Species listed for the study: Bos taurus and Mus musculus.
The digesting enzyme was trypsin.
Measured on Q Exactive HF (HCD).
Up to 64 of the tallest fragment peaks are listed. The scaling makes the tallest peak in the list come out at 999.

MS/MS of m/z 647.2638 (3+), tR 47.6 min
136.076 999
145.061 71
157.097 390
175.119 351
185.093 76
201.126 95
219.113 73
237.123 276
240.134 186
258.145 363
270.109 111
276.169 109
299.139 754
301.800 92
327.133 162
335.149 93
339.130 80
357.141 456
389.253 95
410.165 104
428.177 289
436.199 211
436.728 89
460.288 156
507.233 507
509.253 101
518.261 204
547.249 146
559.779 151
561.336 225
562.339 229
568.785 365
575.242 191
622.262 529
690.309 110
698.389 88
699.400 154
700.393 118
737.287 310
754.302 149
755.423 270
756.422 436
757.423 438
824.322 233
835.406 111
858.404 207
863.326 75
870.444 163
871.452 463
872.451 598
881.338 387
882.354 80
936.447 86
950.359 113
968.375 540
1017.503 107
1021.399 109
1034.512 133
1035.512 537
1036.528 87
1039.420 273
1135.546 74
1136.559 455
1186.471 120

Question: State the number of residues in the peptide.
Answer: Residue count: 18.

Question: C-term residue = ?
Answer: Arginine (R)

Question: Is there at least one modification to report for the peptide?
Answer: Yes. Modification entry: carbamidomethylation on C17.

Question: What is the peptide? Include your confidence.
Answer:
  YYPSGDAFASGSDDATC(+57.02)R 0.99

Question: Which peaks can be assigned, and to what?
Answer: 136.076 (Y immonium), 175.119 (y1), 299.139 (a2), 327.133 (b2), 335.149 (y2), 357.141 (internal-PSGD), 428.177 (internal-PSGDA), 436.199 (y3), 507.233 (y4), 575.242 (internal-PSGDAF), 622.262 (y5), 737.287 (y6), 754.302 (b7), 824.322 (y7), 863.326 (y8-18), 881.338 (y8), 950.359 (y9-18), 968.375 (y9), 1021.399 (y10-18), 1039.420 (y10), 1186.471 (y11)

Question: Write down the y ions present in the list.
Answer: y1, y2, y3, y4, y5, y6, y7, y8, y9, y10 and y11.